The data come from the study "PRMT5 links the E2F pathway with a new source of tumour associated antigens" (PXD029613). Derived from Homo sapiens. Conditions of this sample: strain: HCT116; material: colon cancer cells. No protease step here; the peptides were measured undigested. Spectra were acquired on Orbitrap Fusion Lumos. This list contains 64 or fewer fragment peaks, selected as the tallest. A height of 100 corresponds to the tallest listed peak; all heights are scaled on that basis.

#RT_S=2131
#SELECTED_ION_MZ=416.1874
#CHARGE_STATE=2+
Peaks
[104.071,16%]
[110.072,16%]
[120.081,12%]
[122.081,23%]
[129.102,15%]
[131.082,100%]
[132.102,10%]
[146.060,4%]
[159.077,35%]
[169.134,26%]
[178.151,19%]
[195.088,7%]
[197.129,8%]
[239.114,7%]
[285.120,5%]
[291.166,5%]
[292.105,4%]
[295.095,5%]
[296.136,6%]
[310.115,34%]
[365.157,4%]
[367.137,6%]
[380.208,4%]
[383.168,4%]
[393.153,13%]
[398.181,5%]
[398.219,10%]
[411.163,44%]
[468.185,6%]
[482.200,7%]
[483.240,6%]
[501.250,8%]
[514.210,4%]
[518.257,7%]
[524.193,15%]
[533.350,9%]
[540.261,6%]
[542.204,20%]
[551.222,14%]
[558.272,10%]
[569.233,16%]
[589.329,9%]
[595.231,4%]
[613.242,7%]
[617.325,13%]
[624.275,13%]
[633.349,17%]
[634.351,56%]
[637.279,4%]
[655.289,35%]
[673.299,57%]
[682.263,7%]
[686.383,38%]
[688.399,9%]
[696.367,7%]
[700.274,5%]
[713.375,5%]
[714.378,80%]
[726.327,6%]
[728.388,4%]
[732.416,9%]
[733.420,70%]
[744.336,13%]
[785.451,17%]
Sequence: SADGHTML
Probability correct: 0.99
Formula: C33H54N10O13S
Error: +1.2 ppm
Bonds covered: 7 of 7
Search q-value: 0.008
Protein match: Transducin beta-like protein 3 (TBL3, Q12788)
Organism: Homo sapiens
Residues whose order the peaks leave open: none
Marked peaks: 132.102 y1 +L; 501.250 y4 +HTM; 558.272 y5 +G; 673.299 y6 +D; 744.336 y7 +A; 159.077 b2 +SA; 468.185 b5 +DGH; 569.233 b6 +T; 285.120 b6^2; 700.274 b7 +M; 483.240 y4-H2O; 540.261 y5-H2O; 655.289 y6-H2O; 726.327 y7-H2O; 551.222 b6-H2O; 682.263 b7-H2O; 131.082 a2; 296.136 int GHT; 310.115 int DGH; 411.163 int DGHT; 110.072 imm H